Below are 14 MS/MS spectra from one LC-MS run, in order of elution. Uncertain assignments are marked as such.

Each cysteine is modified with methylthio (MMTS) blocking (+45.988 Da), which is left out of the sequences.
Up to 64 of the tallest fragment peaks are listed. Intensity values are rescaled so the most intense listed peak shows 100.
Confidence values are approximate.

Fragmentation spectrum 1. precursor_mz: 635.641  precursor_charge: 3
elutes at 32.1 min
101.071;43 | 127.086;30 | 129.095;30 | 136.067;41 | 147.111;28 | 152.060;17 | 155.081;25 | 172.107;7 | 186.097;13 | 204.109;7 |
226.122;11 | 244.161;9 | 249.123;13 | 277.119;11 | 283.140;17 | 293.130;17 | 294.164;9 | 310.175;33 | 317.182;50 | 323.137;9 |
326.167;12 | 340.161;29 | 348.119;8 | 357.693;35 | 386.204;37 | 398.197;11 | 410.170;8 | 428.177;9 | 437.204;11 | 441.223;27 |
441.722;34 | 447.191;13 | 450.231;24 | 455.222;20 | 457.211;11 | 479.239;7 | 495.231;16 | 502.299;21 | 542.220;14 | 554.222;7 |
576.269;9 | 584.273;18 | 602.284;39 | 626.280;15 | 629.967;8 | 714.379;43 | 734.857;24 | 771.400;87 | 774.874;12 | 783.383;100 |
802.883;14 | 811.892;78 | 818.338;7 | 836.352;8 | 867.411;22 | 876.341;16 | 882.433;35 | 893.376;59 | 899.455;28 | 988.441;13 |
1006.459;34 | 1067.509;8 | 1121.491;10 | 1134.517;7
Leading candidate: GPQGPP[Oxidation]GNDGIQGPDGKP[Oxidation]GK (70%) or something unlisted (30%)
Assignments: 147.111 -> y1, 317.182 -> y3, 502.299 -> y5, 714.379 -> y7, 357.693 -> y7++, 771.400 -> y8, 386.204 -> y8++, 899.455 -> y9, 450.231 -> y9++, 734.857 -> y15++, 783.383 -> y16++, 811.892 -> y17++, 155.081 -> b2, 283.140 -> b3, 340.161 -> b4, 836.352 -> b9, 893.376 -> b10, 1006.459 -> b11, 1134.517 -> b12, 882.433 -> y9-NH3, 441.722 -> y9-NH3++, 774.874 -> y16-NH3++, 802.883 -> y17-H2O++, 867.411 -> y18-NH3++, 323.137 -> b4-NH3, 818.338 -> b9-H2O, 876.341 -> b10-NH3, 988.441 -> b11-H2O, 127.086 -> a2, 629.967 -> prec-NH3+++, 554.222 -> int PP[Oxidation]GNDG, 101.071 -> imm(Q)

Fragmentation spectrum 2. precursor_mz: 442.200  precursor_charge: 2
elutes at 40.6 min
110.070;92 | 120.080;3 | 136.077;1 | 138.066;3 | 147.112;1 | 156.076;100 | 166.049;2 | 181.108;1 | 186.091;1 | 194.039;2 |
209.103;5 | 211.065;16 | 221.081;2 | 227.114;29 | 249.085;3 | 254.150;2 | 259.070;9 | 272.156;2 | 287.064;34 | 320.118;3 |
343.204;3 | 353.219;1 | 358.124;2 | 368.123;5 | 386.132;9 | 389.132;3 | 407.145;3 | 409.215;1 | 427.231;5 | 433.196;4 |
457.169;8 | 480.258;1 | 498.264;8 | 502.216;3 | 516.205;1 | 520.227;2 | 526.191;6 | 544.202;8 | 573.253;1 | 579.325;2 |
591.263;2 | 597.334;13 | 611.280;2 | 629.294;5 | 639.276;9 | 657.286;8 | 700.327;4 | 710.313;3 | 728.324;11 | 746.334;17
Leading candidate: HCVASLAH (99%)
Monoisotopic mass: 882.3840 Da
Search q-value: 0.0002
Species: Heligmosomoides polygyrus
Assignments: 156.076 -> y1, 227.114 -> y2, 427.231 -> y4, 498.264 -> y5, 597.334 -> y6, 746.334 -> y7, 287.064 -> b2, 386.132 -> b3, 457.169 -> b4, 544.202 -> b5, 657.286 -> b6, 728.324 -> b7, 138.066 -> y1-H2O, 209.103 -> y2-H2O, 480.258 -> y5-H2O, 579.325 -> y6-H2O, 368.123 -> b3-H2O, 526.191 -> b5-H2O, 639.276 -> b6-H2O, 710.313 -> b7-H2O, 259.070 -> a2, 516.205 -> a5, 629.294 -> a6, 700.327 -> a7, 433.196 -> prec-H2O++, 407.145 -> int CVAS, 110.070 -> imm(H)

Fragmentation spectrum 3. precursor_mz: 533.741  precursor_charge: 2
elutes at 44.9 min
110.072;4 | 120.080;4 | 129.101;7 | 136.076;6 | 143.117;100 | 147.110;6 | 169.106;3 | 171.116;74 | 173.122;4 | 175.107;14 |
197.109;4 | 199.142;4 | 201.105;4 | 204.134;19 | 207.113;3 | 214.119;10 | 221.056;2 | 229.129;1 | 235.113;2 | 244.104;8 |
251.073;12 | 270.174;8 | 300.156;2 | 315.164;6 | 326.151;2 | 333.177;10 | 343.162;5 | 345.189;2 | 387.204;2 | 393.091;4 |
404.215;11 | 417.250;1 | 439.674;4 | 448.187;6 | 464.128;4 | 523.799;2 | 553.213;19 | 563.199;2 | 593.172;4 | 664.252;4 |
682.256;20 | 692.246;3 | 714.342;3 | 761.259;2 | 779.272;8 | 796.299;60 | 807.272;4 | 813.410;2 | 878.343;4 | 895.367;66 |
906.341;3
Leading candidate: AVVNECAEGK selected as M+1 (99%)
Monoisotopic mass: 1064.4631 Da
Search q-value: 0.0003
Species: Heligmosomoides polygyrus
Assignments: 204.134 -> y2, 333.177 -> y3, 404.215 -> y4, 553.213 -> y5, 682.256 -> y6, 796.299 -> y7, 895.367 -> y8, 448.187 -> y8++, 171.116 -> b2, 129.101 -> y1-H2O, 315.164 -> y3-H2O, 779.272 -> y7-NH3, 878.343 -> y8-NH3, 439.674 -> y8-NH3++, 143.117 -> a2, 214.119 -> int VN, 343.162 -> int VNE, 393.091 -> int NEC, 464.128 -> int NECA

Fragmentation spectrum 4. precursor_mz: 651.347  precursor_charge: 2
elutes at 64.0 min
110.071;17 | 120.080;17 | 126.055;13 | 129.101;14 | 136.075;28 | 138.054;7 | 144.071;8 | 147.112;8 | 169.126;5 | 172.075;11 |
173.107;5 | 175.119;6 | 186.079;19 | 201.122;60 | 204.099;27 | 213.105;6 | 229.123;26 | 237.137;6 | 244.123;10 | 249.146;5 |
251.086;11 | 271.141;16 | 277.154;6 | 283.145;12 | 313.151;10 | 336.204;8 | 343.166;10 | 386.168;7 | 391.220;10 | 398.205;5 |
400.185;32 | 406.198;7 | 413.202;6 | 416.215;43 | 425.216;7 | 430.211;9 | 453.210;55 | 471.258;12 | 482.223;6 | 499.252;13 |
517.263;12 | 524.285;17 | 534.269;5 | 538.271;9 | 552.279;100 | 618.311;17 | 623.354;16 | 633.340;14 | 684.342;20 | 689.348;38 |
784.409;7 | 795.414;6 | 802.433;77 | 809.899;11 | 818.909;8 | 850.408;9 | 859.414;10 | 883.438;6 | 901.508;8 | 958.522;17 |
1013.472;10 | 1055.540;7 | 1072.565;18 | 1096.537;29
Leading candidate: DINGVIATTPDGK selected as M+1 (90%)
Monoisotopic mass: 1299.6670 Da
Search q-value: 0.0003
Species: Heligmosomoides polygyrus
Assignments: 147.112 -> y1, 416.215 -> y4, 517.263 -> y5, 618.311 -> y6, 689.348 -> y7, 802.433 -> y8, 901.508 -> y9, 958.522 -> y10, 1072.565 -> y11, 343.166 -> b3, 400.185 -> b4, 499.252 -> b5, 129.101 -> y1-H2O, 398.205 -> y4-H2O, 1055.540 -> y11-NH3, 482.223 -> b5-NH3, 201.122 -> a2, 471.258 -> a5, 271.141 -> int NGV

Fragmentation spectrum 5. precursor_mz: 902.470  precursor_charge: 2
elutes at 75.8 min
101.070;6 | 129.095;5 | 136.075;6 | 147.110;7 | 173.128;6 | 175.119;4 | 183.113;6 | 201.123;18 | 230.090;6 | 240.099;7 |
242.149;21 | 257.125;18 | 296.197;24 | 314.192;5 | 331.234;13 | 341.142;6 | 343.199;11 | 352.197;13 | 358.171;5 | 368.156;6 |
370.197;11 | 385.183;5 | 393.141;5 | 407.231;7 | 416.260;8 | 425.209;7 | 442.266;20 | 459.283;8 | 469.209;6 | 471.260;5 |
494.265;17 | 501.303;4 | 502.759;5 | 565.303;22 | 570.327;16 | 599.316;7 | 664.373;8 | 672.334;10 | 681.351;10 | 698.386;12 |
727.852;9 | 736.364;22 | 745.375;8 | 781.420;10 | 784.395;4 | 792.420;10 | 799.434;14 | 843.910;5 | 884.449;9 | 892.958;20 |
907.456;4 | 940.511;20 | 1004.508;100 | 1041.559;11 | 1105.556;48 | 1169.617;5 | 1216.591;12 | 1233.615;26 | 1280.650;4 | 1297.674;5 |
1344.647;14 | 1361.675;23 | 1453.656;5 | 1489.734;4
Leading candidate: VTLQQQTPDQVASM[Oxidation]IK selected as M+1 (99%)
Monoisotopic mass: 1801.9244 Da
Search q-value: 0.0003
Species: Heligmosomoides polygyrus
Assignments: 407.231 -> y3, 494.265 -> y4, 565.303 -> y5, 664.373 -> y6, 907.456 -> y8, 1004.508 -> y9, 502.759 -> y9++, 1105.556 -> y10, 1233.615 -> y11, 1361.675 -> y12, 1489.734 -> y13, 745.375 -> y13++, 201.123 -> b2, 442.266 -> b4, 570.327 -> b5, 698.386 -> b6, 799.434 -> b7, 501.303 -> y5-CH4SO, 940.511 -> y9-CH4SO, 1041.559 -> y10-CH4SO, 1169.617 -> y11-CH4SO, 1216.591 -> y11-NH3, 1297.674 -> y12-CH4SO, 1344.647 -> y12-NH3, 672.334 -> y12-H2O++, 736.364 -> y13-H2O++, 183.113 -> b2-H2O, 296.197 -> b3-H2O, 781.420 -> b7-H2O, 173.128 -> a2, 892.958 -> prec-H2O++, 242.149 -> int LQ, 257.125 -> int QQ, 343.199 -> int TLQ, 358.171 -> int QQT, 385.183 -> int QQQ, 471.260 -> int TLQQ, 101.070 -> imm(Q)

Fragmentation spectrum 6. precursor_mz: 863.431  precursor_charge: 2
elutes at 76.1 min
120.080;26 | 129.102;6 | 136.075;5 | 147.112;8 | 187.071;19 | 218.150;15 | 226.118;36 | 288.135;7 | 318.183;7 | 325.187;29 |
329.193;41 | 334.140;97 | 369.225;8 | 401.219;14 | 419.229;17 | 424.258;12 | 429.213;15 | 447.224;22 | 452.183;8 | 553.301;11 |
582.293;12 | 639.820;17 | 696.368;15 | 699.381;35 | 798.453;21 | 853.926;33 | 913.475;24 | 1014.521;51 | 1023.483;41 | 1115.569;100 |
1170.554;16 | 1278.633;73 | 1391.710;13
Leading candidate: EGFLYTTDVGSHTVAK selected as M+1 (99%)
Monoisotopic mass: 1723.8417 Da
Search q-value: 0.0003
Species: Heligmosomoides polygyrus
Assignments: 147.112 -> y1, 218.150 -> y2, 699.381 -> y7, 798.453 -> y8, 913.475 -> y9, 1014.521 -> y10, 1115.569 -> y11, 1278.633 -> y12, 639.820 -> y12++, 1391.710 -> y13, 696.368 -> y13++, 187.071 -> b2, 334.140 -> b3, 447.224 -> b4, 129.102 -> y1-H2O, 429.213 -> b4-H2O, 419.229 -> a4, 853.926 -> prec-H2O++, 318.183 -> int GFL, 120.080 -> imm(F), 136.075 -> imm(Y)

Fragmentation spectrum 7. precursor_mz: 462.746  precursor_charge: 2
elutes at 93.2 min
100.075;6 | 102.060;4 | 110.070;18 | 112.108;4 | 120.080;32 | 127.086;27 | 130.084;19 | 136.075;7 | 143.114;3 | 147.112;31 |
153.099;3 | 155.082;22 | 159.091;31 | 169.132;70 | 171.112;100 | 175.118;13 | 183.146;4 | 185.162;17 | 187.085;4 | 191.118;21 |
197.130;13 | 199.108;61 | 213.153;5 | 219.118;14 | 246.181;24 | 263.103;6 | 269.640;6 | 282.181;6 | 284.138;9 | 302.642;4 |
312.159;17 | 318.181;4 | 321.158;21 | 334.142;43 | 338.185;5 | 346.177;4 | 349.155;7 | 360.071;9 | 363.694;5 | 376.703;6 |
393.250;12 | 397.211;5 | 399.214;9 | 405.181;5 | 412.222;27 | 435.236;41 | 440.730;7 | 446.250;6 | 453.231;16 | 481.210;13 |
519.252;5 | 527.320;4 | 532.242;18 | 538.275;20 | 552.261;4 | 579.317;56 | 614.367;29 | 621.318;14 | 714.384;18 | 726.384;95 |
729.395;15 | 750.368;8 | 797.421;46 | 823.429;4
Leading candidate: [Delta:H(2)C(2)]-TAFDAFVK (80%) or something unlisted (20%)
Assignments: 147.112 -> y1, 246.181 -> y2, 393.250 -> y3, 579.317 -> y5, 726.384 -> y6, 363.694 -> y6++, 797.421 -> y7, 399.214 -> y7++, 199.108 -> b2, 346.177 -> b3, 532.242 -> b5, 130.084 -> y1-NH3, 100.075 -> a1, 171.112 -> a2, 318.181 -> a3, 263.103 -> int FD, 334.142 -> int AFD, 405.181 -> int AFDA, 481.210 -> int FDAF, 120.080 -> imm(F)

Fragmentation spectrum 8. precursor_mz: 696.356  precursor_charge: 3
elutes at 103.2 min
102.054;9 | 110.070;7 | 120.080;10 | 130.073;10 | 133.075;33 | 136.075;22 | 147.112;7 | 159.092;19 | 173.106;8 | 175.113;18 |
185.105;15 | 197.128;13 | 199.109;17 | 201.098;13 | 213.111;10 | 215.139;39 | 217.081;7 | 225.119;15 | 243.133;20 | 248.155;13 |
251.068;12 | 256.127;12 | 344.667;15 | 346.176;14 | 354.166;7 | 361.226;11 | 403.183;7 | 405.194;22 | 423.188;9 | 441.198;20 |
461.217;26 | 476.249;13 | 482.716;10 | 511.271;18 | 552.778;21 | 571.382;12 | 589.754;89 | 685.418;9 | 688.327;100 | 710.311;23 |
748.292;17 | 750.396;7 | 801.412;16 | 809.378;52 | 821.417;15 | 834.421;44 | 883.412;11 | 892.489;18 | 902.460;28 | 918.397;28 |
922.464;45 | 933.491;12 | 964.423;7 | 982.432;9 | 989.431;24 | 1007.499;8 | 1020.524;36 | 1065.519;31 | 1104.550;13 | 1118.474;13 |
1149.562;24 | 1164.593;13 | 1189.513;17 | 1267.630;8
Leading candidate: HAEGVTDVIVYTIPDATER selected as M+1 (90%)
Monoisotopic mass: 2085.0378 Da
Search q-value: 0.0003
Species: Heligmosomoides polygyrus
Assignments: 476.249 -> y4, 688.327 -> y6, 344.667 -> y6++, 801.412 -> y7, 902.460 -> y8, 1065.519 -> y9, 1164.593 -> y10, 710.311 -> b7, 809.378 -> b8, 405.194 -> b8++, 922.464 -> b9, 511.271 -> b10++, 1267.630 -> b12-H2O, 102.054 -> imm(E), 110.070 -> imm(H), 136.075 -> imm(Y)

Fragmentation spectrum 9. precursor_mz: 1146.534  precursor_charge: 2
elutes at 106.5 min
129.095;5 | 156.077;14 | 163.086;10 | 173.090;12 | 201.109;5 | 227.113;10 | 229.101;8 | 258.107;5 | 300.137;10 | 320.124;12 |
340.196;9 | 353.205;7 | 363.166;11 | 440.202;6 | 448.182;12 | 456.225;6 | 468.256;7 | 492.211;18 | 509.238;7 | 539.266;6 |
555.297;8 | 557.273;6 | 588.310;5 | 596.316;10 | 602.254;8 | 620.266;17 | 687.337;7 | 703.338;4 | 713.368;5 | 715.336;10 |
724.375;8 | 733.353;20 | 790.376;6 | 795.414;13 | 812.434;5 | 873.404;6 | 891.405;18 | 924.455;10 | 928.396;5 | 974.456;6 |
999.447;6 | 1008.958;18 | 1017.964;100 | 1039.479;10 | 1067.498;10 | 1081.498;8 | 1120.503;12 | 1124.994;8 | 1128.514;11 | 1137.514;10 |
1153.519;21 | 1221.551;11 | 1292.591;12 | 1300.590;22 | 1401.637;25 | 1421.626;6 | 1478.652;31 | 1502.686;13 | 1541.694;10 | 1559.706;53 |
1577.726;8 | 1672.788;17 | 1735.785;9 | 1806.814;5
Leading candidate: GVVPMAGTVGEATTQGMDDLNAR selected as M+2 (90%)
Monoisotopic mass: 2289.0729 Da
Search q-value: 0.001
Species: Heligmosomoides polygyrus
Assignments: 588.310 -> y5, 703.338 -> y6, 891.405 -> y8, 1120.503 -> y10, 1221.551 -> y11, 1292.591 -> y12, 1421.626 -> y13, 1478.652 -> y14, 1577.726 -> y15, 1735.785 -> y17, 1806.814 -> y18, 1017.964 -> y20++, 1067.498 -> y21++, 555.297 -> b6, 713.368 -> b8, 812.434 -> b9, 1559.706 -> y15-H2O, 1008.958 -> y20-H2O++, 229.101 -> int PM, 258.107 -> int GEA, 300.137 -> int PMA, 557.273 -> int PMAGTV

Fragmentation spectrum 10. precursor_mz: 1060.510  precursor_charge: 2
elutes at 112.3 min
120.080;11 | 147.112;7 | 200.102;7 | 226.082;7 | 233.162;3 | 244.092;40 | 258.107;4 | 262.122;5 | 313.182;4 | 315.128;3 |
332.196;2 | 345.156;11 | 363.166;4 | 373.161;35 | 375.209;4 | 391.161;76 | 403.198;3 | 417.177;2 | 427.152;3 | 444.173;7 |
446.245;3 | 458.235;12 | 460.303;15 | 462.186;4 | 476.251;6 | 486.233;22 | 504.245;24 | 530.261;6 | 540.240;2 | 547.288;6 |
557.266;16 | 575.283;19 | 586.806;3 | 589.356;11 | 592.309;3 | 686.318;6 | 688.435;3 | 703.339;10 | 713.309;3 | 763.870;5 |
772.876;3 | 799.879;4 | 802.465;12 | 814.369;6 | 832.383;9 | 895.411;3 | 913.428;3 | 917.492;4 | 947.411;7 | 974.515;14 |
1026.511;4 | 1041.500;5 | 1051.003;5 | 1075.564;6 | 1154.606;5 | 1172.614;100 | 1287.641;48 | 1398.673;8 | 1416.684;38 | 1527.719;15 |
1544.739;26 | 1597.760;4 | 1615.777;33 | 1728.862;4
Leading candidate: ENFLAQEDPTGDNVESLIK selected as M+1 (99%)
Monoisotopic mass: 2118.0117 Da
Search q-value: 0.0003
Species: Heligmosomoides polygyrus
Assignments: 147.112 -> y1, 589.356 -> y5, 802.465 -> y7, 917.492 -> y8, 974.515 -> y9, 1075.564 -> y10, 1172.614 -> y11, 586.806 -> y11++, 1287.641 -> y12, 1416.684 -> y13, 1544.739 -> y14, 772.876 -> y14++, 1615.777 -> y15, 1728.862 -> y16, 244.092 -> b2, 391.161 -> b3, 504.245 -> b4, 575.283 -> b5, 703.339 -> b6, 832.383 -> b7, 947.411 -> b8, 1154.606 -> y11-H2O, 1398.673 -> y13-H2O, 1527.719 -> y14-NH3, 763.870 -> y14-H2O++, 1597.760 -> y15-H2O, 799.879 -> y15-NH3++, 226.082 -> b2-H2O, 486.233 -> b4-H2O, 557.266 -> b5-H2O, 686.318 -> b6-NH3, 814.369 -> b7-H2O, 363.166 -> a3, 476.251 -> a4, 547.288 -> a5, 1051.003 -> prec-H2O++, 200.102 -> int AQ, 258.107 -> int QE, 332.196 -> int FLA, 444.173 -> int AQED, 120.080 -> imm(F)

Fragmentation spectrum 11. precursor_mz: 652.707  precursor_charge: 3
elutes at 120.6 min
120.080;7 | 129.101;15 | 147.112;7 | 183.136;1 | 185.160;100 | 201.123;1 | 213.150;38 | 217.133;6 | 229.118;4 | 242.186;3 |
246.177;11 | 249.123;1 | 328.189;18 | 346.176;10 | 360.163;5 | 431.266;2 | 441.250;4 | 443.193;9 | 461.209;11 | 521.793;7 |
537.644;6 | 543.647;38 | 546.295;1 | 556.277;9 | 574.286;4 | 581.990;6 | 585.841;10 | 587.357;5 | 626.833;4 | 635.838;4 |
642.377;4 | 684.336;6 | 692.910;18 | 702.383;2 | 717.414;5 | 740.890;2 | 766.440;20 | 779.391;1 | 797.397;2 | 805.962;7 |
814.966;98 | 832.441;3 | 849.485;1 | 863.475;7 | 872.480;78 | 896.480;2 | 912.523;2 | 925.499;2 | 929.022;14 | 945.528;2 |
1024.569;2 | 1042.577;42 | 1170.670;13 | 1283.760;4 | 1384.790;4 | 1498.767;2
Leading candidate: VIDPFTIKPLDQETIVK (99%)
Monoisotopic mass: 1955.0979 Da
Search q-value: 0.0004
Species: Heligmosomoides polygyrus
Assignments: 147.112 -> y1, 246.177 -> y2, 717.414 -> y6, 832.441 -> y7, 945.528 -> y8, 1042.577 -> y9, 521.793 -> y9++, 1170.670 -> y10, 585.841 -> y10++, 1283.760 -> y11, 642.377 -> y11++, 1384.790 -> y12, 692.910 -> y12++, 766.440 -> y13++, 814.966 -> y14++, 543.647 -> y14+++, 872.480 -> y15++, 581.990 -> y15+++, 929.022 -> y16++, 328.189 -> b3, 129.101 -> y1-H2O, 1024.569 -> y9-H2O, 805.962 -> y14-H2O++, 863.475 -> y15-H2O++, 201.123 -> int ID-CO, 229.118 -> int ID, 242.186 -> int IK, 249.123 -> int FT, 346.176 -> int PFT, 587.357 -> int PFTIK, 120.080 -> imm(F)

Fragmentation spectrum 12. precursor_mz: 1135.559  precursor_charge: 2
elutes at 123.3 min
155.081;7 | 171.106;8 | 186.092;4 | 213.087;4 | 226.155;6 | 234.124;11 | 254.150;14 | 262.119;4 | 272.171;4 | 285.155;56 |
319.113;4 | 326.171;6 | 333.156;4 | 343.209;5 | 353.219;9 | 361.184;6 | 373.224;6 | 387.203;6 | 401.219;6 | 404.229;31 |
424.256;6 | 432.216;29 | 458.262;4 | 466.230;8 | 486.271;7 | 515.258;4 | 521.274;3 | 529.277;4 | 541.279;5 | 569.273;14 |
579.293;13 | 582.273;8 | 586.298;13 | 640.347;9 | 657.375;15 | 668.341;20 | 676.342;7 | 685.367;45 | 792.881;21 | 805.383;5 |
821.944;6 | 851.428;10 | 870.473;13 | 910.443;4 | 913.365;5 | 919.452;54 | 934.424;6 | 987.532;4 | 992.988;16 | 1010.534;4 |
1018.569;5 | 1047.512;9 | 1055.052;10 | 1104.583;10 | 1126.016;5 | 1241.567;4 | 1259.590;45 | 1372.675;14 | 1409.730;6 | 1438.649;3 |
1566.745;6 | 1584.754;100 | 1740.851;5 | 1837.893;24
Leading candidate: VANFPGVPDIPDIEEGSFTHK selected as M+1 (99%)
Monoisotopic mass: 2268.1063 Da
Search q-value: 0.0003
Species: Heligmosomoides polygyrus
Assignments: 676.342 -> y6, 805.383 -> y7, 934.424 -> y8, 1047.512 -> y9, 1259.590 -> y11, 1372.675 -> y12, 1584.754 -> y14, 792.881 -> y14++, 1740.851 -> y16, 1837.893 -> y17, 919.452 -> y17++, 992.988 -> y18++, 285.155 -> b3, 529.277 -> b5, 586.298 -> b6, 685.367 -> b7, 1010.534 -> b10, 515.258 -> y4-NH3, 1566.745 -> y14-H2O, 910.443 -> y17-H2O++, 569.273 -> b6-NH3, 668.341 -> b7-NH3, 657.375 -> a7, 155.081 -> int PG, 213.087 -> int PD, 234.124 -> int NF-CO, 254.150 -> int PGV, 262.119 -> int NF, 326.171 -> int PDI, 333.156 -> int ANF, 401.219 -> int FPGV, 466.230 -> int PGVPD

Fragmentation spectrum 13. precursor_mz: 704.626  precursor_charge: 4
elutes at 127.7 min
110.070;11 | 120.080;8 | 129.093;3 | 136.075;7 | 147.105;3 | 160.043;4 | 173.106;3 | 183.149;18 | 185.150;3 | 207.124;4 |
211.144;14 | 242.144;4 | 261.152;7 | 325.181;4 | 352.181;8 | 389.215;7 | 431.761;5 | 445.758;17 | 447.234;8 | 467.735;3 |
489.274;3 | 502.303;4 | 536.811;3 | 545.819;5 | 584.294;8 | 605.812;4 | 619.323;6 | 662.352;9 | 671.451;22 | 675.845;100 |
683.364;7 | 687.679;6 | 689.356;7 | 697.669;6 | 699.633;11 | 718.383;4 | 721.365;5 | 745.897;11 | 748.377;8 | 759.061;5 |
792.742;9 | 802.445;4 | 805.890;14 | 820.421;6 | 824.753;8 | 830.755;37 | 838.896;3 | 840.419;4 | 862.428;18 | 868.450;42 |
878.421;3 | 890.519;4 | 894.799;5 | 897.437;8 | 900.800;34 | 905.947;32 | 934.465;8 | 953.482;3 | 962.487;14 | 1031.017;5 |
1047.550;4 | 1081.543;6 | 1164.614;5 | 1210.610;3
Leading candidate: LPLNTITHLSIDGDLYLNHVHWGGK selected as M+2 (99%)
Monoisotopic mass: 2812.4660 Da
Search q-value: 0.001
Assignments: 447.234 -> y4, 584.294 -> y5, 683.364 -> y6, 820.421 -> y7, 934.465 -> y8, 467.735 -> y8++, 1047.550 -> y9, 1210.610 -> y10, 605.812 -> y10++, 662.352 -> y11++, 748.377 -> y13++, 805.890 -> y14++, 862.428 -> y15++, 905.947 -> y16++, 962.487 -> y17++, 1031.017 -> y18++, 687.679 -> y18+++, 1081.543 -> y19++, 721.365 -> y19+++, 759.061 -> y20+++, 792.742 -> y21+++, 830.755 -> y22+++, 868.450 -> y23+++, 900.800 -> y24+++, 211.144 -> b2, 890.519 -> b8, 445.758 -> b8++, 502.303 -> b9++, 545.819 -> b10++, 745.897 -> b14++, 802.445 -> b15++, 897.437 -> y16-NH3++, 953.482 -> y17-H2O++, 536.811 -> b10-H2O++, 183.149 -> a2, 110.070 -> imm(H), 136.075 -> imm(Y)

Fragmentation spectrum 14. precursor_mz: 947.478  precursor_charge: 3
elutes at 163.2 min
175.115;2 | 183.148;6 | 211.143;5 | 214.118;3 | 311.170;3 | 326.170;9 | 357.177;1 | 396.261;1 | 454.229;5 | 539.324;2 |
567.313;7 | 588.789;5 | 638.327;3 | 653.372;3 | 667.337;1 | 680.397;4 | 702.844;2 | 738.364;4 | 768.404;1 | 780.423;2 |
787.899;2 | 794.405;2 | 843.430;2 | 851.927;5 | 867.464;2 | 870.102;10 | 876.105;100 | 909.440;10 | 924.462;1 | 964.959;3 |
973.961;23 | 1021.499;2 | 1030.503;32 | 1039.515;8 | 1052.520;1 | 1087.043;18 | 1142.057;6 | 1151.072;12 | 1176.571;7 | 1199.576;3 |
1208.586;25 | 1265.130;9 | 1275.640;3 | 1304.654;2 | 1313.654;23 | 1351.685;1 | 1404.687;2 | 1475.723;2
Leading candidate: GGVPLDQLIEDQVAEVHGDVDEVLHR selected as M+1 (99%)
Monoisotopic mass: 2838.4148 Da
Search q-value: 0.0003
Species: Heligmosomoides polygyrus
Assignments: 653.372 -> y5, 768.404 -> y6, 867.464 -> y7, 1039.515 -> y9, 1176.571 -> y10, 588.789 -> y10++, 1275.640 -> y11, 638.327 -> y11++, 1404.687 -> y12, 702.844 -> y12++, 1475.723 -> y13, 738.364 -> y13++, 787.899 -> y14++, 851.927 -> y15++, 909.440 -> y16++, 973.961 -> y17++, 1030.503 -> y18++, 1087.043 -> y19++, 1151.072 -> y20++, 1208.586 -> y21++, 1265.130 -> y22++, 1313.654 -> y23++, 876.105 -> y23+++, 214.118 -> b3, 311.170 -> b4, 667.337 -> b7, 780.423 -> b8, 1021.499 -> y9-H2O, 964.959 -> y17-H2O++, 1304.654 -> y23-H2O++, 1199.576 -> b23-NH3++, 183.148 -> int PL-CO, 211.143 -> int PL, 326.170 -> int PLD, 357.177 -> int LDQ, 454.229 -> int PLDQ, 567.313 -> int PLDQL, 680.397 -> int PLDQLI

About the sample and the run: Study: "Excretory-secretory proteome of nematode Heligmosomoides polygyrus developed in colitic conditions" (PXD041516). Source species: Heligmosomoides polygyrus bakeri. L4 larvae collected 6 days post infection, cultured in vitro by sex; excretory-secretory proteins trypsin digested; LC-MS/MS on LTQ Orbitrap Elite (HCD); Mascot search against NCBInr Nematoda. Experimental condition: material: excretory-secretory products; time: L4 stage (6 days post infection). The proteins underwent trypsin digestion. For these measurements the instrument was LTQ Orbitrap Elite.